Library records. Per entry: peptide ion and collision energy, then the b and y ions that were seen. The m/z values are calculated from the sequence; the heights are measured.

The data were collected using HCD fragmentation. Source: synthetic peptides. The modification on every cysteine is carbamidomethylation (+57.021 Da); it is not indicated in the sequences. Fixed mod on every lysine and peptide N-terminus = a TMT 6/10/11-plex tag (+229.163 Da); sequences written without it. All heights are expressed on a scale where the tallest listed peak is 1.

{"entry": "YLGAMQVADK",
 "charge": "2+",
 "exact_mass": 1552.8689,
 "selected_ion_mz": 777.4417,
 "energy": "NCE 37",
 "ions": {"376.276": [1.00, "y1"], "393.234": [0.80, "b1"], "491.303": [0.21, "y2"], "506.318": [0.32, "b2"], "562.340": [0.31, "y3"], "563.339": [0.42, "b3"], "634.376": [0.44, "b4"], "661.408": [0.25, "y4"], "765.417": [0.26, "b5"], "789.467": [0.12, "y5"], "893.475": [0.39, "b6"], "920.507": [0.15, "y6"], "991.544": [0.08, "y7"], "992.544": [0.21, "b7"], "1048.566": [0.23, "y8"], "1063.581": [0.10, "b8"], "1161.650": [0.13, "y9"], "1178.608": [0.17, "b9"]}}

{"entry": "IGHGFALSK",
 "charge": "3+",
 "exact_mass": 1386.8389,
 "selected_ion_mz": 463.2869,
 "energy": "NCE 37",
 "ions": {"269.171": [0.78, "b3^2"], "297.682": [1.00, "b4^2"], "343.254": [0.06, "b1"], "371.216": [0.29, "b5^2"], "376.276": [0.21, "y1"], "400.276": [0.33, "b2"], "406.734": [0.15, "b6^2"], "463.308": [0.88, "y2"], "537.335": [0.10, "b3"], "576.392": [0.38, "y3"], "594.356": [0.30, "b4"], "647.429": [0.30, "y4"], "741.424": [0.05, "b5"], "794.497": [0.05, "y5"], "812.462": [0.04, "b6"], "851.519": [0.04, "y6"]}}

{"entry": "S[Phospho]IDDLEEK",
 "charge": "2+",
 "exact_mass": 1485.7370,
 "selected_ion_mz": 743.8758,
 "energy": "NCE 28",
 "ions": {"376.276": [0.61, "y1"], "397.169": [0.43, "b1"], "505.318": [0.46, "y2"], "625.280": [0.31, "b3"], "634.361": [0.34, "y3"], "740.307": [0.50, "b4"], "747.445": [1.00, "y4"], "853.391": [0.08, "b5"], "862.472": [0.57, "y5"], "977.499": [0.31, "y6"], "982.433": [0.09, "b6"], "1090.583": [0.30, "y7"], "1111.476": [0.11, "b7"]}}

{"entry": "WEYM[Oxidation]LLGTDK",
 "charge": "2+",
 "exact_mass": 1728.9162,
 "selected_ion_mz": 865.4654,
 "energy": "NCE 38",
 "ions": {"376.276": [1.00, "y1"], "416.250": [0.42, "b1"], "491.303": [0.19, "y2"], "545.292": [0.71, "b2"], "592.350": [0.12, "y3"], "649.372": [0.51, "y4"], "708.355": [0.38, "b3"], "762.456": [0.26, "y5"], "855.391": [0.08, "b4"], "875.540": [0.17, "y6"], "968.475": [0.05, "b5"], "1081.559": [0.02, "b6"], "1185.639": [0.01, "y8"], "1354.655": [0.01, "b9"]}}

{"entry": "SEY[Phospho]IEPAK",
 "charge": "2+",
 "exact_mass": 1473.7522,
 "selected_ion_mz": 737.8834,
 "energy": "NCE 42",
 "ions": {"317.202": [0.26, "b1"], "376.276": [0.49, "y1"], "446.245": [0.54, "b2"], "447.313": [0.10, "y2"], "544.366": [1.00, "y3"], "673.408": [0.19, "y4"], "689.274": [0.36, "b3"], "786.492": [0.05, "y5"], "802.359": [0.17, "b4"], "931.401": [0.26, "b5"], "1099.491": [0.03, "b7"]}}

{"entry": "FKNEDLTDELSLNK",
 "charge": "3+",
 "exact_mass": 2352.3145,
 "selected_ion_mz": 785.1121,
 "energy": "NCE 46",
 "ions": {"367.752": [0.04, "b2^2"], "376.276": [0.34, "y1"], "377.239": [0.15, "b1"], "402.263": [0.01, "y5^2"], "424.773": [0.08, "b3^2"], "489.295": [0.12, "b4^2"], "490.319": [0.41, "y2"], "546.808": [1.00, "b5^2"], "603.403": [0.14, "y3"], "653.874": [0.05, "b7^2"], "690.435": [0.25, "y4"], "711.387": [0.43, "b8^2"], "734.497": [0.04, "b2"], "775.909": [0.08, "b9^2"], "803.519": [0.07, "y5"], "848.539": [0.05, "b3"], "932.561": [0.03, "y6"], "977.582": [0.04, "b4"], "1047.588": [0.03, "y7"], "1092.609": [0.15, "b5"], "1148.636": [0.02, "y8"], "1205.693": [0.02, "b6"], "1261.720": [0.02, "y9"], "1421.768": [0.05, "b8"], "1550.810": [0.01, "b9"]}}

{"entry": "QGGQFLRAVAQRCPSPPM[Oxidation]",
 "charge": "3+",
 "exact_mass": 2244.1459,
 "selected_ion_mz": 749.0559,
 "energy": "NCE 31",
 "ions": {"120.081": [0.10, "imm F"], "166.053": [0.25, "y1"], "263.106": [0.55, "y2"], "358.229": [0.25, "b1"], "360.159": [1.00, "y3"], "415.250": [0.05, "b2"], "508.796": [0.25, "b7^2"], "544.314": [0.10, "b8^2"], "593.848": [0.05, "b9^2"], "600.330": [0.15, "b4"], "693.396": [0.10, "b11^2"], "747.399": [0.20, "b5"], "943.504": [0.15, "b15^2"]}}

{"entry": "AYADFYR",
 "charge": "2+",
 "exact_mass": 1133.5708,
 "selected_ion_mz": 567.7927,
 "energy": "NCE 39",
 "ions": {"175.119": [0.52, "y1"], "301.207": [0.20, "b1"], "338.182": [0.04, "y2"], "464.271": [0.16, "b2"], "485.251": [0.69, "y3"], "535.308": [0.12, "b3"], "600.278": [0.04, "y4"], "650.335": [1.00, "b4"], "671.315": [0.05, "y5"], "797.403": [0.25, "b5"], "834.378": [0.09, "y6"]}}

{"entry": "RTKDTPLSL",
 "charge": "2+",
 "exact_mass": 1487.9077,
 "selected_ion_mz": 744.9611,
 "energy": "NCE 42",
 "ions": {"132.102": [0.03, "y1"], "219.134": [0.05, "y2"], "386.271": [0.07, "b1"], "429.271": [0.02, "y4"], "480.306": [1.00, "b4^2"], "487.319": [0.02, "b2"], "530.318": [0.02, "y5"], "530.829": [0.05, "b5^2"], "579.356": [0.06, "b6^2"], "635.898": [0.13, "b7^2"], "679.414": [0.06, "b8^2"], "959.604": [0.07, "b4"], "1060.651": [0.02, "b5"], "1270.788": [0.01, "b7"]}}